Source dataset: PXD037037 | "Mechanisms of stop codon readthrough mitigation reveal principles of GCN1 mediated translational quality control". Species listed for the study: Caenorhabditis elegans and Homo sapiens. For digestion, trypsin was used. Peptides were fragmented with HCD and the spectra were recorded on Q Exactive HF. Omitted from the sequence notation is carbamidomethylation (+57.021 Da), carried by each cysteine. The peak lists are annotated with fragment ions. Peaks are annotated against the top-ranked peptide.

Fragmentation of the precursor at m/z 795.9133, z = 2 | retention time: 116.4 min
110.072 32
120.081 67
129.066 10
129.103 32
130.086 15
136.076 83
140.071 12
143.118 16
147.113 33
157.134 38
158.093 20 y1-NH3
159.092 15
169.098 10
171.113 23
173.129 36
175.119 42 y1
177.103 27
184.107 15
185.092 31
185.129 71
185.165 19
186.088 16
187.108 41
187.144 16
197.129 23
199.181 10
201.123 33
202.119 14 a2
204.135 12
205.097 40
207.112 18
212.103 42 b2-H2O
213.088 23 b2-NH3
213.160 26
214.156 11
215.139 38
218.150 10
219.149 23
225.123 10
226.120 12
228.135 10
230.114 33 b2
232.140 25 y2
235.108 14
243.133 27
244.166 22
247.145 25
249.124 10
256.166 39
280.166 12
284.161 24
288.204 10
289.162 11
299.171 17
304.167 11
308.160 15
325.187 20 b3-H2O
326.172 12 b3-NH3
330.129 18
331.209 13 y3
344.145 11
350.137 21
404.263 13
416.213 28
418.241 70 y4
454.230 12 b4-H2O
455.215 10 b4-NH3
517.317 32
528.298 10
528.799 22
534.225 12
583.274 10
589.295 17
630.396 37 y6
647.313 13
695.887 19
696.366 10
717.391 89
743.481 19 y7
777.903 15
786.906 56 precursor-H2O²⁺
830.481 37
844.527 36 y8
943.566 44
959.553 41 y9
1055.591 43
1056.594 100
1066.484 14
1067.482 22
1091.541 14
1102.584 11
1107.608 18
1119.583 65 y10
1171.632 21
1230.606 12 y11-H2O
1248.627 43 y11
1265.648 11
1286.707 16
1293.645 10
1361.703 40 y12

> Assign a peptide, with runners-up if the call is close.
QTLECDTLLVSVGR (near certain, 99%)